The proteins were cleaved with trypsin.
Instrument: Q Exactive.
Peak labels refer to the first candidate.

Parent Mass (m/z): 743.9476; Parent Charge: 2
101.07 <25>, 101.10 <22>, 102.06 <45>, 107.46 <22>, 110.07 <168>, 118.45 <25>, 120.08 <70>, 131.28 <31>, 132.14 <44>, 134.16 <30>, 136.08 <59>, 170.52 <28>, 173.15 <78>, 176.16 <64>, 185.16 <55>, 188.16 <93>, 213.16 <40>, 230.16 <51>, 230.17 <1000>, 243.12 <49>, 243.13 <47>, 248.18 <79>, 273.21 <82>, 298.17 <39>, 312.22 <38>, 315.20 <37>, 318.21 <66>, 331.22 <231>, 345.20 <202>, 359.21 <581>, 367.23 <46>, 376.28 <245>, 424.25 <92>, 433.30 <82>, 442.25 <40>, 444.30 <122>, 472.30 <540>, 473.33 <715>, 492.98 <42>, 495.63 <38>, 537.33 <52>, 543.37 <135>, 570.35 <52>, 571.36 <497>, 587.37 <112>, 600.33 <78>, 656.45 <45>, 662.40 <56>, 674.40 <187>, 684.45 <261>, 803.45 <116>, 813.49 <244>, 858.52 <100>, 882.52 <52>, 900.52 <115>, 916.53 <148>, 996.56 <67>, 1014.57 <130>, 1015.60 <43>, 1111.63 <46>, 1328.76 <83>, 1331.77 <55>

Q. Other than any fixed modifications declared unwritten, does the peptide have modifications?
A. Yes. To be listed: a TMT 6/10/11-plex tag on the N-terminus and a TMT 6/10/11-plex tag on K9.

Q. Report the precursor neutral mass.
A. 1485.881 Da, where the mass equals 2 times (m/z − 1.00728).

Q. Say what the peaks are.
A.
* 230.17 = intact tag
* 473.33 = y2+
* 359.21 = b1+
* 472.30 = b2+
* 571.36 = b3+
* 684.45 = b4+
* 376.28 = y1+
* 813.49 = b5+
* 331.22 = a1+
* 674.40 = y4+
* 916.53 = y6+
* 543.37 = a3+
* 1014.57 = b7+
* 444.30 = a2+
* 803.45 = y5+
* 900.52 = b6+
* 587.37 = y3+
* 996.56 = b7-H2O+
* 185.16 = internal LV-CO
* 570.35 = y3-NH3+
* 882.52 = b6-H2O+
* 243.13 = internal LE
* 656.45 = a4+
* 102.06 = imm E
* 1015.60 = y7+
* 213.16 = internal LV

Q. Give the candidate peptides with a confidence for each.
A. [+229.1629]-ELVLESNPK[+229.1629]
Confidence in the match: high

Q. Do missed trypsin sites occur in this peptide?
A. Count: 0.

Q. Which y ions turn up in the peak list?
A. y1, y2, y3, y4, y5, y6 and y7.

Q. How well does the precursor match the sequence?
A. Taking 743.9477 as the calculated m/z, the error equals -0.1 ppm.